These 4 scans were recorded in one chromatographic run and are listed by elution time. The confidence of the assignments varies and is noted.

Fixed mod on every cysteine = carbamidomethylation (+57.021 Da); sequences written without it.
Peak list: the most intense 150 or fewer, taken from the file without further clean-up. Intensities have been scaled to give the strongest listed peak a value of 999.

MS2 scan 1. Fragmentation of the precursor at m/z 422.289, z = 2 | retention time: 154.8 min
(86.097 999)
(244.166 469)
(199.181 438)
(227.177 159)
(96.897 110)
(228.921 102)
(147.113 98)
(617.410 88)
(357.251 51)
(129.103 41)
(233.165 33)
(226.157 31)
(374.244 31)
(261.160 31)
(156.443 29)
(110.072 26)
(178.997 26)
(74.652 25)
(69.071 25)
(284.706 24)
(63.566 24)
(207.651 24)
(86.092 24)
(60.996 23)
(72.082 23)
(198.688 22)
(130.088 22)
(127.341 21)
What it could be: unidentified

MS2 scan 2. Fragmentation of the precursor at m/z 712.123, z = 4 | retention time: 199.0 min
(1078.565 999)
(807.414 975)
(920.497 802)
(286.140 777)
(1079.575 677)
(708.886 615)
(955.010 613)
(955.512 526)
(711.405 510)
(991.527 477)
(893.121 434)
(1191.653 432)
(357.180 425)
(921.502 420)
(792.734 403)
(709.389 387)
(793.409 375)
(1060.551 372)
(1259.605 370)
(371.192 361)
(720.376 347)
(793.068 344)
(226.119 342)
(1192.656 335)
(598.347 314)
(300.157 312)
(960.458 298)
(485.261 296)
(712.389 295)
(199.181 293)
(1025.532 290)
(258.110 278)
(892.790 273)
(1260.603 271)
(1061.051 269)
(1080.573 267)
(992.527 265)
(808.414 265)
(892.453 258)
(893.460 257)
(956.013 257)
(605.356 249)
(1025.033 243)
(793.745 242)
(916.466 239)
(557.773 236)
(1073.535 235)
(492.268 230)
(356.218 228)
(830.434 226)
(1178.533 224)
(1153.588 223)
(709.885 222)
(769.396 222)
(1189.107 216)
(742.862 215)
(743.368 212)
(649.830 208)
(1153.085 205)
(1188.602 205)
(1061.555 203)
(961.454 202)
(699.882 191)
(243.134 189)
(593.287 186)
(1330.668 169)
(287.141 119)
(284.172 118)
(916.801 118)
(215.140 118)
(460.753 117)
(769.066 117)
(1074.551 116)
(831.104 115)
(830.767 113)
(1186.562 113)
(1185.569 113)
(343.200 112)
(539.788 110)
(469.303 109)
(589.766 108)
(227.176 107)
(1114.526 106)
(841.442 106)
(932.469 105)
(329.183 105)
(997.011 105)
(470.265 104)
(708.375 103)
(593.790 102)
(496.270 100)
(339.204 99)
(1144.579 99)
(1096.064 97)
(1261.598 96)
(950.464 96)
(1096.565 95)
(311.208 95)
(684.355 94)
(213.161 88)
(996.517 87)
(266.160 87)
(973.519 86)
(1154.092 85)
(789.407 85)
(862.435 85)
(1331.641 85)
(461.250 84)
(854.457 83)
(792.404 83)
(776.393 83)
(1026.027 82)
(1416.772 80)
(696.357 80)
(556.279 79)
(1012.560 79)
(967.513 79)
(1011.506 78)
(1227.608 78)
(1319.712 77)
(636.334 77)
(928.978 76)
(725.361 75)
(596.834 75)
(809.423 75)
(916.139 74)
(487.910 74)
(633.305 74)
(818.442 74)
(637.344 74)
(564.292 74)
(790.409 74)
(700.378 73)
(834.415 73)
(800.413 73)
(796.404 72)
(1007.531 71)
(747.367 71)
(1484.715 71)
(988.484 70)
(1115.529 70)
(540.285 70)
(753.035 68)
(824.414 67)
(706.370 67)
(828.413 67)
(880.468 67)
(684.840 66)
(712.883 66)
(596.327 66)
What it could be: unidentified

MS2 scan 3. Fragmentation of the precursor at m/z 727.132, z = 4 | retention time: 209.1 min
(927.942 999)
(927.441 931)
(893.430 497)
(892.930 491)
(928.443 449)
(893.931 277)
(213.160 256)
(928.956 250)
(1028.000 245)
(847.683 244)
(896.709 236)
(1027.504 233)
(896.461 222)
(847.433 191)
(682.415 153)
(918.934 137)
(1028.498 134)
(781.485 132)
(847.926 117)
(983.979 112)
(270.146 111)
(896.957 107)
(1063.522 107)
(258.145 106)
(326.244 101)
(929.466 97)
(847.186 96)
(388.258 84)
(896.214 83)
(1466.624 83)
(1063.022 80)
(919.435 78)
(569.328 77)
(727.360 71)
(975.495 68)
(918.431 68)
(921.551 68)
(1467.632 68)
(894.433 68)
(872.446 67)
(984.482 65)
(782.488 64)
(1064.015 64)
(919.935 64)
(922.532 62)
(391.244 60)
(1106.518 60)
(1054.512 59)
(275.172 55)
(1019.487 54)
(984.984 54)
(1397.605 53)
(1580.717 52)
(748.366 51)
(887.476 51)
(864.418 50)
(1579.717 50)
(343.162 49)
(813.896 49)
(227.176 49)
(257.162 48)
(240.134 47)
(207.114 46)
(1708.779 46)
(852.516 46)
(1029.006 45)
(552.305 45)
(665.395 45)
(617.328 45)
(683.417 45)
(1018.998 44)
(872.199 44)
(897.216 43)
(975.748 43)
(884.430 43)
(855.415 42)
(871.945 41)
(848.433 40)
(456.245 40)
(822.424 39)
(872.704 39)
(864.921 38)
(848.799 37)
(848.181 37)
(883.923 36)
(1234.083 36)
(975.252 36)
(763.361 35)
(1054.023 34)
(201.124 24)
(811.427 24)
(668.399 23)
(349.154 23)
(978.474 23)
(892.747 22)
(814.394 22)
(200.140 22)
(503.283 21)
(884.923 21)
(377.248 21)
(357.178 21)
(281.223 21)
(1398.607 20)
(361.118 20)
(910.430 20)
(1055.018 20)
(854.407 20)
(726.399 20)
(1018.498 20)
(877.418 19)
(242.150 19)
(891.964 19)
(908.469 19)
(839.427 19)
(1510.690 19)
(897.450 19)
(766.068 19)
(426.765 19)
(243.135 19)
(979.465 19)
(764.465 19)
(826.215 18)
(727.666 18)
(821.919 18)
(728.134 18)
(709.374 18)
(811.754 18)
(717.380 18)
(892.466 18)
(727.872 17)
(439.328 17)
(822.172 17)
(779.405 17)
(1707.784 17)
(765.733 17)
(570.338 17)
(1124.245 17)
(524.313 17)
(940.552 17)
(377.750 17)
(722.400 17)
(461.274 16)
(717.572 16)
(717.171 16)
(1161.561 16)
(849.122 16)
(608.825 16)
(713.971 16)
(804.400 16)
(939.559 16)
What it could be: no peptide assigned

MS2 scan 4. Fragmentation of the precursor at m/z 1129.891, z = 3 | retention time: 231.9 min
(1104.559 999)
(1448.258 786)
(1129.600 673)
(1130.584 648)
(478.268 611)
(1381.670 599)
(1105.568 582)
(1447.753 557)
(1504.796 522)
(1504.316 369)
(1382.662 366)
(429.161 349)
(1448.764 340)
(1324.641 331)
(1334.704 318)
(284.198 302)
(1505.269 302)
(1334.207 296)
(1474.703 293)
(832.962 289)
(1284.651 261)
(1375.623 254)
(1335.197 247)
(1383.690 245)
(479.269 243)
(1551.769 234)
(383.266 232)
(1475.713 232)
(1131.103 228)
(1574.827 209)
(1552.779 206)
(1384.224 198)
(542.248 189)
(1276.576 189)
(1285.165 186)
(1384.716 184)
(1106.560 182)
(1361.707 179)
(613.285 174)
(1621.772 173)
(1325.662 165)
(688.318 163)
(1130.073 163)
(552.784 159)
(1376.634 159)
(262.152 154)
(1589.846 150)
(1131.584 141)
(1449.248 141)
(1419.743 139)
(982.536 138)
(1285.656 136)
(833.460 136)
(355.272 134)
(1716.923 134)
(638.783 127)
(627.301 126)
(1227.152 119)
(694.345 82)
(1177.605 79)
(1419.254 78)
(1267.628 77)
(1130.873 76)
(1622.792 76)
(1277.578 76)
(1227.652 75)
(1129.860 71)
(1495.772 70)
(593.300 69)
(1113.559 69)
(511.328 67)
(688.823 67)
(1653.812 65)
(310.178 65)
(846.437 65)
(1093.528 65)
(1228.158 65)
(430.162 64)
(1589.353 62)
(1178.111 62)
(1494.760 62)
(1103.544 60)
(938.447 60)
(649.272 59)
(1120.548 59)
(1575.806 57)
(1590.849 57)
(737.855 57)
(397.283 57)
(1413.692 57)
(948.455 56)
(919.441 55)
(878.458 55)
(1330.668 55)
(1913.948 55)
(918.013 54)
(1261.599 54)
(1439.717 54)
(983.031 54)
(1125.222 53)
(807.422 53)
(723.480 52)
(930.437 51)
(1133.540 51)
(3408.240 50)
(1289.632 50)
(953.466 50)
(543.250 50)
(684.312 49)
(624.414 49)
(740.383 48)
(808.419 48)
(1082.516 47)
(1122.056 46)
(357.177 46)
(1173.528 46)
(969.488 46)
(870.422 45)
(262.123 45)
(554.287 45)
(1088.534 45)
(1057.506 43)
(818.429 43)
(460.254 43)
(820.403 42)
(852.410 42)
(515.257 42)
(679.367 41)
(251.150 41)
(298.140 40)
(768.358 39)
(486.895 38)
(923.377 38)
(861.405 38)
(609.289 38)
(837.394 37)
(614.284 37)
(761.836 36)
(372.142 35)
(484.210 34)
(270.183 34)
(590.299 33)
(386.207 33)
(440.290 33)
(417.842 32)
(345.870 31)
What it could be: no confident match
Some peaks fit a peptide that may have been co-isolated: GYSFGHPSSVAGEVVFNTGLGGYPEALTDPAYK, charge 3, m/z 1129.88; its peaks: y2 310.178, y4 478.268, b6 649.272, y6 694.345, y7 807.422, y8 878.458, y10 1104.559, y11 1267.628, y12 1324.641, b14 1375.623, y13 1381.670, b15 1474.703, y15 1551.769, b16 1621.772

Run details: Source organism: Mus musculus. Recorded for this sample: material: primary hepatocytes; genotype: liver-specific Cluh knockout. Proteolysis was carried out with trypsin. Run on Q Exactive, fragmented with HCD.